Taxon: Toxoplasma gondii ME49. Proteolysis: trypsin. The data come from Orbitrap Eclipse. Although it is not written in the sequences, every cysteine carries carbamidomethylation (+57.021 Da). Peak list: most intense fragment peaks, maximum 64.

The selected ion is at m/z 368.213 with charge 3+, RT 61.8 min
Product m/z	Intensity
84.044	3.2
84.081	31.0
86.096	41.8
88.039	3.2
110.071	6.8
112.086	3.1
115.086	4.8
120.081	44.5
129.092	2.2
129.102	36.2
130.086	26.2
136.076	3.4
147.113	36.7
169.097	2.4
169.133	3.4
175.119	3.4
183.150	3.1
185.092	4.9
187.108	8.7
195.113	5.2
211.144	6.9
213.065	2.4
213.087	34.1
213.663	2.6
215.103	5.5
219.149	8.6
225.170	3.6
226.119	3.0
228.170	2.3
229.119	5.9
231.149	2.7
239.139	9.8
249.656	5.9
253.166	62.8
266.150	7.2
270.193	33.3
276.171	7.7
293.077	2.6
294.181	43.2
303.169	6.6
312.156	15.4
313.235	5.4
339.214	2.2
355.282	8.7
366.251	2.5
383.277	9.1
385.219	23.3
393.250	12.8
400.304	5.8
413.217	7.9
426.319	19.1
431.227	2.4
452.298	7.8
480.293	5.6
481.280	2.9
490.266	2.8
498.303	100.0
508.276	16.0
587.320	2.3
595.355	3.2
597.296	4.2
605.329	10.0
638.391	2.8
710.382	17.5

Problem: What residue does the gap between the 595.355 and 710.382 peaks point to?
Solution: The gap equals 115.027 and corresponds to aspartate (D), which has a residue mass of 115.027.

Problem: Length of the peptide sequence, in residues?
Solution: 9 residues long.

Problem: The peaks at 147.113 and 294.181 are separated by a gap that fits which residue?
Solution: The gap equals 147.068 and corresponds to phenylalanine (F), which has a residue mass of 147.068.

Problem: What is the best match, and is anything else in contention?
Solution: LRLDPDVFK
Match confidence: confident

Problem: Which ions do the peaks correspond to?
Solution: y1 (147.113), y2 (294.181), y3 (393.250), y4 (508.276), y5 (605.329), y5 2+ (303.169), b2 (270.193), b3 (383.277), b4 (498.303), b4 2+ (249.656), b5 (595.355), b6 (710.382), y1-H2O (129.102), y1-NH3 (130.086), y2-H2O (276.171), y4-H2O (490.266), y5-H2O (587.320), b2-NH3 (253.166), b3-NH3 (366.251), b4-H2O (480.293), b4-NH3 (481.280), a3 (355.282), internal-DP-CO (185.092), internal-DV-CO (187.108), internal-DP (213.087), internal-DV (215.103), internal-LD (229.119), internal-PDV (312.156), internal-RLD (385.219), K-NH3 immonium (84.081), L/I immonium (86.096), D immonium (88.039), R-NH3 immonium (112.086), F immonium (120.081)

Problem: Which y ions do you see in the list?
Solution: y1, y2, y3, y4 and y5.

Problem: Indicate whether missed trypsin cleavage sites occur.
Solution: The enzyme failed to cut after R2, giving a count of 1.

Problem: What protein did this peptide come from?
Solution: Actin-related protein ARP4A (ARP4A, S8F7M5), residues 183 to 191.

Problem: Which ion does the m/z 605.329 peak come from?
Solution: It is y5 at m/z 605.329: the last 5 residues (PDVFK), charge 1+.